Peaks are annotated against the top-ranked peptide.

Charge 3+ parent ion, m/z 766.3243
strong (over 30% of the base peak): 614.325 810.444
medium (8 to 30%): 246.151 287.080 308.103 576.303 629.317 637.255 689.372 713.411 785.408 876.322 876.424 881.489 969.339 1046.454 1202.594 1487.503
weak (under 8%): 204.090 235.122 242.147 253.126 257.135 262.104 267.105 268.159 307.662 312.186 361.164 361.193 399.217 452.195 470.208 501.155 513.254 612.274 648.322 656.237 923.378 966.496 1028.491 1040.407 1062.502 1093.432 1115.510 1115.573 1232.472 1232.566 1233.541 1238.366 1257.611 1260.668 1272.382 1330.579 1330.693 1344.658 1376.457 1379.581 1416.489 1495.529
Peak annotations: {"246.151": "y_2", "614.325": "y_6", "307.662": "y_6²⁺", "810.444": "y_8", "881.489": "y_9", "1257.611": "y_12", "969.339": "b_8", "1416.489": "b_12", "1487.503": "b_13", "287.080": "b_3-H2O"}
Possible sequences:
  GSC[+57.0215]FC[+57.0215]YGHASEC[+57.0215]APVPGVDAR [90%]
Calculated monoisotopic mass: 2295.9460 Da
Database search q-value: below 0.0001
Measured neutral mass: 2295.951 Da

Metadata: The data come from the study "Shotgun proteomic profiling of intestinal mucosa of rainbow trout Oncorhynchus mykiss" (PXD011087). The analysed material came from Oncorhynchus mykiss. Sample conditions: material: posterior intestinal mucosa; treatment: mock exposure (sterile tryptic soya broth); time: 3 days post exposure; extract: FASP tryptic digest. The digesting enzyme was trypsin. Mass spectrometer: TripleTOF 5600.